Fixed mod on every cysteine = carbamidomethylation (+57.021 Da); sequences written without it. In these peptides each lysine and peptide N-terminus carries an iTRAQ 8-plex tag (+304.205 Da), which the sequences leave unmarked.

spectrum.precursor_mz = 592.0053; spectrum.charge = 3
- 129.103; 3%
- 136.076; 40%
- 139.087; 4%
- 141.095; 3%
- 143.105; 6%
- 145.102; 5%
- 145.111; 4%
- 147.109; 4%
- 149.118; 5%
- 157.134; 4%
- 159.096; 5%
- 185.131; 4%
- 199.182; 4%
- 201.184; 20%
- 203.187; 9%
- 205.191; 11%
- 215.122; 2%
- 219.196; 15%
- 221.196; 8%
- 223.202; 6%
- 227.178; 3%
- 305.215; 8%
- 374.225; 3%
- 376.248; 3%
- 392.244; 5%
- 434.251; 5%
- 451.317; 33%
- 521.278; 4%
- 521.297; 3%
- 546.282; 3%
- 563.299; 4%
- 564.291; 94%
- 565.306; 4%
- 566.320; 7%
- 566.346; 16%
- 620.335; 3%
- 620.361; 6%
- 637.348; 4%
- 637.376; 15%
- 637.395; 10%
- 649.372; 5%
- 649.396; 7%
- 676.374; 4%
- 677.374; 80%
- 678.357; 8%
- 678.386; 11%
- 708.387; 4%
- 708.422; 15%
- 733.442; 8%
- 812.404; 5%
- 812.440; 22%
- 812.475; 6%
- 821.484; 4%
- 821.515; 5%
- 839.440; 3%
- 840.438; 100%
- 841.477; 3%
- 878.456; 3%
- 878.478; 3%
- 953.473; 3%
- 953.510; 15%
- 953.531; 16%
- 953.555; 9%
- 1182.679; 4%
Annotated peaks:
immonium Y: 136.076
b1: 392.244
y1: 451.317
b3-H2O: 546.282
b3: 564.291
y2: 566.346
y3-NH3: 620.361
y3: 637.376
b4: 677.374
y4: 708.422
a5: 812.440
y5: 821.515
b5: 840.438
b6: 953.531
Putative peptide: SGDLYILAADK [near certain, 99%]
Modifications: only the fixed ones
Formula: C66[13C]14H132N18[15N]2O24
Explained intensity: 61%
Bonds covered: 9 of 10
Source protein: isoleucine--tRNA ligase (IARS2, A0ABI7W322)
Location: 353-363
Taxon: Felis catus
Order taken from the database: G2-D3

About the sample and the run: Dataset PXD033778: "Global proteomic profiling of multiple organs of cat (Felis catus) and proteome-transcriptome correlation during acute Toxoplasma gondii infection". Sample origin: Felis catus. For digestion, trypsin was used. The mass spectrometer was TripleTOF 5600.